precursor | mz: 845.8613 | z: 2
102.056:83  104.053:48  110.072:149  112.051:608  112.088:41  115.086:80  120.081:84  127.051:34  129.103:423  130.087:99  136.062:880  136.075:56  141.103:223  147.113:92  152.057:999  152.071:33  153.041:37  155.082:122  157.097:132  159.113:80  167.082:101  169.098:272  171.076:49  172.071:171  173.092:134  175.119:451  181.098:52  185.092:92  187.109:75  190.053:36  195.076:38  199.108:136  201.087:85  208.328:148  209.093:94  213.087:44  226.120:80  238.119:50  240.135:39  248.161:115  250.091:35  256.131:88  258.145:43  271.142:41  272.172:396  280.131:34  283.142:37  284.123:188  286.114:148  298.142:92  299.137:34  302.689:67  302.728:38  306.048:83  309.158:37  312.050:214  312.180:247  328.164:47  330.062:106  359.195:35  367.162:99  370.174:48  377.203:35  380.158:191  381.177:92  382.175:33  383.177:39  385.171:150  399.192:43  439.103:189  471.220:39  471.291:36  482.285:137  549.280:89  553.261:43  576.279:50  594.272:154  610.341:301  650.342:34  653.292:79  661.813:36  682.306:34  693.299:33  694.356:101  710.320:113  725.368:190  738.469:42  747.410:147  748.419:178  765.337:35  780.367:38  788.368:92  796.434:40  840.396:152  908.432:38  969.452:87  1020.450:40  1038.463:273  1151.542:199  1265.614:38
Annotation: y(1) +R = 175.119 | y(2) +H = 312.180 | y(4) +GL = 482.285 | y(5) +Q = 610.341 | y(6) +D = 725.368 | y(7) +D = 840.396 | y(8) +E = 969.452 | b(2) +GV = 157.097 | b(3) +N = 271.142 | b(4) +G = 328.164 | y(9)-H3PO4 = 1038.463 | y(10)-H3PO4 = 1151.542 | y(10)-H3PO4²⁺ = 576.279 | y(12)-H3PO4²⁺ = 661.813 | a(2) = 129.103 | internal-NGN = 286.114 | Imm-E = 102.056 | Imm-H = 110.072 | Imm-R-NH3 = 112.088
Rank 1: GVNGNIS(ph)EDDQGLHR (99%)
Modifications: phosphorylation on S7
Elemental formula: C64H104N23O29P
Calculated monoisotopic mass: 1689.7108 Da
Bond coverage: 10 of 14
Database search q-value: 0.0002
Source protein: Rho guanyl nucleotide exchange factor (rgf3, V5IQ08)
Residues: 383-397
Order taken from the database: G1-V2, N5-S7, G12-L13

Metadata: In terms of species, the sample is from Neurospora crassa. Conditions of this sample: strain: FGSC 2489; genotype: wild type; medium: Vogel's salts, pre-grown on 2% sucrose; treatment: D-galacturonic acid + L-rhamnose; dose: 1 mM each; time: 2 minute; extract: IMAC phosphopeptide enrichment. Protein cleavage by trypsin. For these measurements the instrument was Q Exactive.